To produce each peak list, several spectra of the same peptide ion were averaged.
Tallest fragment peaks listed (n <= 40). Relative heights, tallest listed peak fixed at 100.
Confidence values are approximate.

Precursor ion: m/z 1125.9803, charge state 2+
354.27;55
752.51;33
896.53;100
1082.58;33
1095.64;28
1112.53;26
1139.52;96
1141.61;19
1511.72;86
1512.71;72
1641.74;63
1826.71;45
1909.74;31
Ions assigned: 752.51 -> y6+, 896.53 -> y8+ +GS, 1082.58 -> y10+ +GE, 1139.52 -> y11+ +G, 1511.72 -> y15+, 1826.71 -> y18+ +GEE, 354.27 -> b5+, 1112.53 -> b13+, 1141.61 -> a14+, 1512.71 -> y15+ iso1
Suggested sequence: PAGAGAGEEGEGEGGEGSFFDPAR, 90%
Formula: C94H135N27O38 | Calculated monoisotopic mass: 2249.9461 Da | Bonds covered: 7 of 23 | Stretches of unproven order: P1-G5, G7-E9, G10-E13, G15-E16, G17-S18, F19-R24

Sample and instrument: Origin (species): Zea mays. Fragmentation was done with HCD. Expect fragment mass errors of up to 0.5 m/z.